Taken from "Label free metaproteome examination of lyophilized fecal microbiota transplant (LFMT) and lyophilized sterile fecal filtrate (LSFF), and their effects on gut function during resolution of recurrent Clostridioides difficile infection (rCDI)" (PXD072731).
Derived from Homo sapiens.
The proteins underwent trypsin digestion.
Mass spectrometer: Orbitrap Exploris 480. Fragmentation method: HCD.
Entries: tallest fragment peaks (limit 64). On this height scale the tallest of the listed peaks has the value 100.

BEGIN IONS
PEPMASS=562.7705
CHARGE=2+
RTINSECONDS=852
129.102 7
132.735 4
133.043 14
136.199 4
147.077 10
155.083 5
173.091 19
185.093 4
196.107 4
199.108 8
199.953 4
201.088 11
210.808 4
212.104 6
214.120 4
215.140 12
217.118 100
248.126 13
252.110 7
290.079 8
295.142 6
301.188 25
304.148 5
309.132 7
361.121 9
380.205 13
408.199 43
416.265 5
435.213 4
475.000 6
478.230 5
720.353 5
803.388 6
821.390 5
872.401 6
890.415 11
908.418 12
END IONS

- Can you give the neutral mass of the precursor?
  Evaluating 2 × (m/z − 1.00728) gives 1123.526 Da.

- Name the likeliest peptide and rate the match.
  {"HNGVPSQTSPT": 0.99}

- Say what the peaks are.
    185.093 PS internal
  199.108 y(2)-18
  217.118 y(2)
  252.110 b(2)
  304.148 y(3)
  309.132 b(3)
  380.205 a(4)
  408.199 b(4)
  720.353 b(7)
  803.388 b(8)-18
  821.390 b(8)
  890.415 b(9)-18
  908.418 b(9)

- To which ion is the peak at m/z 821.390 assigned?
  m/z 821.390 is b(8): the first 8 residues (HNGVPSQT), charge 1+.

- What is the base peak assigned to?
  The identity of the m/z 217.118 peak is y(2): the last 2 residues (PT), charge 1+.

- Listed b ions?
  b2, b3, b4, b7, b8 and b9.

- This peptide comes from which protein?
  Maltase-glucoamylase (MGAM, O43451), residues 917 to 927.